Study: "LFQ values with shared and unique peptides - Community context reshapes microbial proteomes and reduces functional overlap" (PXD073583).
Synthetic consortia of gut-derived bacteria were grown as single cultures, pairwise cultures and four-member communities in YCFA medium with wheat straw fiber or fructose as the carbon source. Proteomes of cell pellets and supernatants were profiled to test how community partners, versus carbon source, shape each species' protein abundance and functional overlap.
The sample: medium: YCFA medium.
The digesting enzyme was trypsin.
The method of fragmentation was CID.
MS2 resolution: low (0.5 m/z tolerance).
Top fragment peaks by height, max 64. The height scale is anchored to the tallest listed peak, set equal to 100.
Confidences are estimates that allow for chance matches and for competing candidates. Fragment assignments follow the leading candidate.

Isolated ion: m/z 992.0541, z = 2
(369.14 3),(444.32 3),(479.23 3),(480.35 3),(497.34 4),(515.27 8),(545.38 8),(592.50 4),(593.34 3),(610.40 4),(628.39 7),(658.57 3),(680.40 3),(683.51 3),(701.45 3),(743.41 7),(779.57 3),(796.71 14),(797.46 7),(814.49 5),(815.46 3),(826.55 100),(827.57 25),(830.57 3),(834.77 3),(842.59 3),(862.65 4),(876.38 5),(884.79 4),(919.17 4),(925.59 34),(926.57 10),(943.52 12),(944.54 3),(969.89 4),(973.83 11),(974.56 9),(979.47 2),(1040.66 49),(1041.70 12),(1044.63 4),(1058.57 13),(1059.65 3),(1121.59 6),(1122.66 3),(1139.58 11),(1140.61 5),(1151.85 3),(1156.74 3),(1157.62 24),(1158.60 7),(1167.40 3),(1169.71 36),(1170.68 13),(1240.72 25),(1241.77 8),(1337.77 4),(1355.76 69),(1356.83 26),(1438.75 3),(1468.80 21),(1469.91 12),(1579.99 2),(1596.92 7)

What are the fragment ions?
369.14 b(4)-H2O | 444.32 y(4) | 497.34 b(5)-H2O | 515.27 b(5) | 545.38 y(5) | 610.40 b(6)-H2O | 628.39 b(6) | 658.57 y(6) | 743.41 b(7) | 797.46 b(8)-NH3 | 814.49 b(8) | 815.46 b(8) M+1 | 826.55 y(8) | 827.57 y(8) M+1 | 925.59 y(9) | 926.57 y(9) M+1 | 943.52 b(9) | 944.54 b(9) M+1 | 1040.66 y(10) | 1041.70 y(10) M+1 | 1058.57 b(10) | 1059.65 b(10) M+1 | 1139.58 b(11)-H2O | 1157.62 b(11) | 1158.60 b(11) M+1 | 1169.71 y(11) | 1170.68 y(11) M+1 | 1240.72 y(12) | 1241.77 y(12) M+1 | 1337.77 y(13)-H2O | 1355.76 y(13) | 1356.83 y(13) M+1 | 1438.75 b(14) | 1468.80 y(14) | 1469.91 y(14) M+1 | 1596.92 y(15)

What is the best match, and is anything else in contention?
1. ITTAQIDAEDVPALTALIK 0.99

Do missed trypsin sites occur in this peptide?
None were missed.

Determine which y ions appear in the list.
y4, y5, y6, y8, y9, y10, y11, y12, y13, y14 and y15.